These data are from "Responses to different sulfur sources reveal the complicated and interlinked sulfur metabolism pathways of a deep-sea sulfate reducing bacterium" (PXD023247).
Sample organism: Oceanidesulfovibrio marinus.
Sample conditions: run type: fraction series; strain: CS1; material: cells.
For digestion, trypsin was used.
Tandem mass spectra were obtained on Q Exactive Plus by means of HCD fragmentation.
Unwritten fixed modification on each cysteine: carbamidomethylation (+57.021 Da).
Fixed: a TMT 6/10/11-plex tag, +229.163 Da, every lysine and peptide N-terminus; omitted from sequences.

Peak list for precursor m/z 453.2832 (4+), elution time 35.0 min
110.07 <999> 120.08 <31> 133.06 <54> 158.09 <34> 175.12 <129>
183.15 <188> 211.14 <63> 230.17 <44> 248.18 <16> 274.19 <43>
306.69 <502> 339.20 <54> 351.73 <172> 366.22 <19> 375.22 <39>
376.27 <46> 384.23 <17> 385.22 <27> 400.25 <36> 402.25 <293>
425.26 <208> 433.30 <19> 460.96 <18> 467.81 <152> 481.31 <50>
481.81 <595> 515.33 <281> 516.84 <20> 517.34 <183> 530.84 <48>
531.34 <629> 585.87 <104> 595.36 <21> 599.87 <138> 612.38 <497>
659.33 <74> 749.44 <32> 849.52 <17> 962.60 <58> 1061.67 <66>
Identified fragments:
y1 +R 175.12
y2 +V 274.19
y3 +Q 402.25
y4 +L 515.33
y5 +P 612.38
y5(2+) 306.69
y6 +H 749.44
y6(2+) 375.22
b2(2+) +KD 351.73
b3 +F 849.52
b3(2+) 425.26
b4 +L 962.60
b4(2+) 481.81
b5 +V 1061.67
b5(2+) 531.34
b6(2+) +H 599.87
b6(3+) 400.25
y1-NH3 158.09
y3-H2O 384.23
y3-NH3 385.22
y5-NH3 595.36
internal PL-CO 183.15
internal PL 211.14
internal PLQ 339.20
H immonium 110.07
F immonium 120.08
whole tag 230.17
Proposed peptide: KDFLVHPLQVR
Confidence: 99%
Elemental formula: C79[13C]8H142N20[15N]2O19
Monoisotopic mass: 1809.1031 Da
Precursor error: +0.3 ppm
Share of listed intensity explained: 87%
Bonds covered: 9 of 10
Measured neutral mass: 1809.104 Da
Residues the ladder does not order: K1-D2